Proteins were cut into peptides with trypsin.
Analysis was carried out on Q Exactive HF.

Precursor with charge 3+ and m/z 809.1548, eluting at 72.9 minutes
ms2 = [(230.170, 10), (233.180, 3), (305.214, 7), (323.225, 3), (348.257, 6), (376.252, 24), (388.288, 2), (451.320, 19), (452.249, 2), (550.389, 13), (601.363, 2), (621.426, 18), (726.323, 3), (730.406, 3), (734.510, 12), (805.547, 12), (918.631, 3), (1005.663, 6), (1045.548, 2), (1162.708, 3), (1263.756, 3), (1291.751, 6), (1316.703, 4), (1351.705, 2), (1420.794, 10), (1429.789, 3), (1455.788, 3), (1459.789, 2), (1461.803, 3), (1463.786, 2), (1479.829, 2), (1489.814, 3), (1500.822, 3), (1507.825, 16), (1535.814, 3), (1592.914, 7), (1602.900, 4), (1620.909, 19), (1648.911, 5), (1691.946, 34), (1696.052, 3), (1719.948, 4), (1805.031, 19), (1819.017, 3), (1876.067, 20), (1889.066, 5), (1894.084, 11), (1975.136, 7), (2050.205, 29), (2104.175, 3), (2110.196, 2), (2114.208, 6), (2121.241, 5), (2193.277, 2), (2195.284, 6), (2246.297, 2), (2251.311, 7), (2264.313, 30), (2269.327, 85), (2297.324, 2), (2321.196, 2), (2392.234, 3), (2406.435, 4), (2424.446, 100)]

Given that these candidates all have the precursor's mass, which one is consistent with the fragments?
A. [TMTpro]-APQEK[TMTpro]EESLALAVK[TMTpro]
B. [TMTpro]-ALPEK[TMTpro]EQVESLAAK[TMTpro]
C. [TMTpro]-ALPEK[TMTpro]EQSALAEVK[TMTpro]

Result: A, [TMTpro]-APQEK[TMTpro]EESLALAVK[TMTpro]. Per candidate, the matched b and y ions number 22 for A, 5 for B and 6 for C.

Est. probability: 99%
Peak identities: 305.214 = tag ion; 348.257 = a1; 376.252 = b1; 451.320 = y1; 550.389 = y2; 601.363 = b3; 621.426 = y3; 730.406 = b4; 734.510 = y4; 805.547 = y5; 918.631 = y6; 1005.663 = y7; 1045.548 = internal PQEK[TMTpro]EE; 1162.708 = b5; 1263.756 = y9; 1291.751 = b6; 1420.794 = b7; 1479.829 = a8; 1489.814 = b8-18; 1507.825 = b8; 1592.914 = a9; 1602.900 = b9-18; 1620.909 = b9; 1691.946 = b10; 1696.052 = y10; 1805.031 = b11; 1876.067 = b12; 1975.136 = b13; 2050.205 = y13